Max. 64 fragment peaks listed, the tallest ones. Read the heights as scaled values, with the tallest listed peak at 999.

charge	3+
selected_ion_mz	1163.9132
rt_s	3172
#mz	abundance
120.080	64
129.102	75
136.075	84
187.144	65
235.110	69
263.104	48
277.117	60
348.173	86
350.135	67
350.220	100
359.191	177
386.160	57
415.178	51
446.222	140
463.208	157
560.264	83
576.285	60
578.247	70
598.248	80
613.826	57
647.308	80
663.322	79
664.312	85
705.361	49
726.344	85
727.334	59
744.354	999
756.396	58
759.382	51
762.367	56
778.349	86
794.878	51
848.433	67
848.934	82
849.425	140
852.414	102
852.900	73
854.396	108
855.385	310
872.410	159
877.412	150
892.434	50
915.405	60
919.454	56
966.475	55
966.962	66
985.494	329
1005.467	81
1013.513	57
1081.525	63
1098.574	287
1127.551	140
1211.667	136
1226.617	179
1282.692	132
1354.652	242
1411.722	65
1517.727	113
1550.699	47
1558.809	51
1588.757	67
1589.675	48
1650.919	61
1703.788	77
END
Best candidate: VLHPPPDQENVQYADLDFEAILLQPSNSPDK - 0.99
PTMs: none | Chemical formula: C156H237N39O52 | Error: +2.2 ppm | Intensity explained: 71% | Backbone bonds with an ion: 21 of 30 | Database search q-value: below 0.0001 | From protein: Acylamino-acid-releasing enzyme (Apeh, Q8R146) | Organism: Mus musculus
Identified fragments:
120.080,F immonium
129.102,y1-H2O
136.075,Y immonium
263.104,internal-DF
277.117,internal-FE
350.135,internal-YAD
350.220,b3
359.191,y3
446.222,y4
560.264,y5
598.248,internal-PSNSPD
647.308,y6
726.344,y7-H2O
727.334,y7-NH3
744.354,y7
756.396,b7
759.382,b13++
794.878,b14++
852.414,b15++
854.396,y8-H2O
855.385,y8-NH3
872.410,y8
966.475,b17++
985.494,y9
1013.513,b9
1098.574,y10
1127.551,b10
1211.667,y11
1226.617,b11
1282.692,y12
1354.652,b12
1411.722,y13
1517.727,b13
1558.809,y14
1588.757,b14
1703.788,b15

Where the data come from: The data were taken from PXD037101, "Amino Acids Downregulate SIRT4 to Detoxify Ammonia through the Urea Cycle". The sample was sourced from Mus musculus. Experimental condition: material: liver; extract: carbamyl-lysine peptide immunoenrichment. Digestion was done with trypsin. Precursors were fragmented using HCD; instrument: Orbitrap Fusion Lumos.